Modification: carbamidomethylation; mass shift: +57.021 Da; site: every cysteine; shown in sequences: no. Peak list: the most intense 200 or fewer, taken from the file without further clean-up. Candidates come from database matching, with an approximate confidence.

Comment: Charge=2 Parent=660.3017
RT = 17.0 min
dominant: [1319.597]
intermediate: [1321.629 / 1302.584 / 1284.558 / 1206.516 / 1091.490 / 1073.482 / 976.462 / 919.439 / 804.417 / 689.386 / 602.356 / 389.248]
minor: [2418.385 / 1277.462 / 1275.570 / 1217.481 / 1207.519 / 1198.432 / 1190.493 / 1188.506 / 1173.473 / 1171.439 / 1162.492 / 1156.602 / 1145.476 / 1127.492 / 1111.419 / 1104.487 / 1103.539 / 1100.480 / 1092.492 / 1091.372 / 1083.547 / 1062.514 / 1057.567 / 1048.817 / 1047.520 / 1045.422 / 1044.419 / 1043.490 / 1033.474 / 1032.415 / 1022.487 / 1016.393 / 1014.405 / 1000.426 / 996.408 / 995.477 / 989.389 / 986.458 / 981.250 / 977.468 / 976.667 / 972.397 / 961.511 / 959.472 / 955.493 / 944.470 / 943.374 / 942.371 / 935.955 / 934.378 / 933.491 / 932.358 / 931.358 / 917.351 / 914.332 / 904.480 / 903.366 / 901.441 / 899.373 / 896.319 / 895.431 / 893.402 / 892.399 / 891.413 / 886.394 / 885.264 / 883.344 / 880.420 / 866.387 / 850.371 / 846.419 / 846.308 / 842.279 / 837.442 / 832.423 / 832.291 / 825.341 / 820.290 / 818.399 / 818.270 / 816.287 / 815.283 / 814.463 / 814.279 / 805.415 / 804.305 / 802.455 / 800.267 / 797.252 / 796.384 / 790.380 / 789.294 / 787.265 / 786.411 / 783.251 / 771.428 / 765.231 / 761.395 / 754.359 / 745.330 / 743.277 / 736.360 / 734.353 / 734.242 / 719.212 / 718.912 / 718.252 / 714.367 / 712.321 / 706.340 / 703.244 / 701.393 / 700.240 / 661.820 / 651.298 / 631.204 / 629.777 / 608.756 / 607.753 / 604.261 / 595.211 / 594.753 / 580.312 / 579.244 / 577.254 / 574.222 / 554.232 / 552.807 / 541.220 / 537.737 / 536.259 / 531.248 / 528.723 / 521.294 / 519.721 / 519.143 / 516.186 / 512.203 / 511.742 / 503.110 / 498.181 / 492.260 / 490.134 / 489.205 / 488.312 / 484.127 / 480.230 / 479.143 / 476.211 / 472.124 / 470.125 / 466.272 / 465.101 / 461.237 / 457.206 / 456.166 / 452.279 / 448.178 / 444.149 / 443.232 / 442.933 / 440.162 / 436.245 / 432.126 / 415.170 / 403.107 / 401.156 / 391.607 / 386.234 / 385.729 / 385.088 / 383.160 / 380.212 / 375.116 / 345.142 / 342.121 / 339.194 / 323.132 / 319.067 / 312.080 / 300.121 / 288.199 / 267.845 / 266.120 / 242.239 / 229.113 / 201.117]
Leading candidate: LDDGDDSNVTLR
P(correct): 0.99
Monoisotopic mass: 1318.6001 Da
Mass error: -8.5 ppm
Share of listed intensity explained: 60%
Cleavages seen: 11 of 11
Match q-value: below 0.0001
Protein: Heterokaryon incompatibility domain-containing protein (PDIGIT_LOCUS4805, A0A9W4UBM5)
Position in protein: 605-616
Taxon: Periconia digitata
Measured neutral mass: 1318.589 Da
Ion assignments: 288.199: y2 | 389.248: y3 | 488.312: y4 | 602.356: y5 | 689.386: y6 | 804.417: y7 | 919.439: y8 | 976.462: y9 | 1091.490: y10 | 1206.516: y11 | 229.113: b2 | 516.186: b5 | 718.252: b7 | 832.291: b8 | 931.358: b9 | 1032.415: b10 | 1145.476: b11 | 786.411: y7-H2O | 901.441: y8-H2O | 1073.482: y10-H2O | 537.737: y10-NH3^2 | 1188.506: y11-H2O | 594.753: y11-H2O^2 | 498.181: b5-H2O | 700.240: b7-H2O | 814.279: b8-H2O | 914.332: b9-NH3 | 1014.405: b10-H2O | 1127.492: b11-H2O | 903.366: a9 | 651.298: precursor-H2O^2 | 1319.597: precursor | 403.107: DDGD internal | 805.415: y7 iso1 | 932.358: b9 iso1 | 977.468: y9 iso1 | 1092.492: y10 iso1 | 1207.519: y11 iso1

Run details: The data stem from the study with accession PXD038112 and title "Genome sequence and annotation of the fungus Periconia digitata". The sample was prepared from Periconia digitata. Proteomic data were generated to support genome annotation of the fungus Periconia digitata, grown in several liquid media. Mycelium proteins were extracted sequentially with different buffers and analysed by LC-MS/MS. The peptides come from proteins digested with trypsin. The mass spectrometer was timsTOF Pro.